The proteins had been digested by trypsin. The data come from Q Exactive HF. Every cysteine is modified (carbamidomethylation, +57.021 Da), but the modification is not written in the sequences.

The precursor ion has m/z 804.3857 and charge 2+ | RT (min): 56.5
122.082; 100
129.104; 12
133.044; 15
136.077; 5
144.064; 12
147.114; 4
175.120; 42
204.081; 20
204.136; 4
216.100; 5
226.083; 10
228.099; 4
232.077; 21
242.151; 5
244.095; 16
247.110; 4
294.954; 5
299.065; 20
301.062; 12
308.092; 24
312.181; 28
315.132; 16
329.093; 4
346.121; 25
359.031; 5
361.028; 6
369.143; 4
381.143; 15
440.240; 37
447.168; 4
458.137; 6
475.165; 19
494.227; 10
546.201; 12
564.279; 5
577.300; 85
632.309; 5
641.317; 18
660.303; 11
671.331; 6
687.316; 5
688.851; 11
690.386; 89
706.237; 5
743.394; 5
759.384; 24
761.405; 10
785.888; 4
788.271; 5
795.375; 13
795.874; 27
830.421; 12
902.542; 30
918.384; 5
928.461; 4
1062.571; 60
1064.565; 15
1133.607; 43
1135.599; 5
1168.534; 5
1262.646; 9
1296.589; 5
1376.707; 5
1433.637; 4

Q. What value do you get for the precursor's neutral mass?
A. That works out to 1606.757 Da: (m/z − 1.00728) × 2.

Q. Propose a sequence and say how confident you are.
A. CANEACVILHQHR - 99%

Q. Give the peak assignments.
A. 133.044 (a1), 175.120 (y1), 204.081 (a2), 216.100 (internal NE-CO), 226.083 (internal NE-H2O), 232.077 (b2), 244.095 (internal NE), 312.181 (y2), 315.132 (internal ANE), 329.093 (b3-NH3), 346.121 (b3), 440.240 (y3), 447.168 (a4), 458.137 (b4-NH3), 475.165 (b4), 546.201 (b5), 577.300 (y4), 688.851 (y11 2+), 690.386 (y5), 706.237 (b6), 788.271 (b7-NH3), 795.375 (parent-H2O 2+), 795.874 (parent-NH3 2+), 902.542 (y7), 918.384 (b8), 1062.571 (y8), 1133.607 (y9), 1168.534 (b10), 1262.646 (y10), 1296.589 (b11), 1376.707 (y11)

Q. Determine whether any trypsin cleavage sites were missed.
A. Missed sites: 0.

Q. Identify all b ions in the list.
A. b2, b3, b4, b5, b6, b8, b10 and b11.